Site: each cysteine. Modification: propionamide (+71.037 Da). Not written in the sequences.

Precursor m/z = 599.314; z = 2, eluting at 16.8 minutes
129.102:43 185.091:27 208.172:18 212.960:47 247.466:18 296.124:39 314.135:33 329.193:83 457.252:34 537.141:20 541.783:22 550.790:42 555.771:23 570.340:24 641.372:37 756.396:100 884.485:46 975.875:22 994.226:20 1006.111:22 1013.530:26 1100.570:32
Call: PSEKDALQPGR, 99%
Modifications: none
Formula: C50H84N16O18
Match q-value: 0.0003
Termini: one end was not made by the enzyme
Order not fixed by the main ion series: P9-R11
What each peak is:
b2 185.09
b3-18 296.12
b3 314.14
y3 329.19
y4 457.25
y10-18^2+ 541.78
y10^2+ 550.79
y5 570.34
y6 641.37
y7 756.40
y8 884.49
y9 1013.53
y10 1100.57

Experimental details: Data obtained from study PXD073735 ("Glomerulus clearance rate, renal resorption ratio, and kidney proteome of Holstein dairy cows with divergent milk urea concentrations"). The specimen is from Bos taurus. Experimental condition: strain: German Holstein; material: kidney cortex and medulla; medium: total mixed ration, 15% crude protein. The proteins were cleaved with trypsin. The instrument was Q Exactive HF.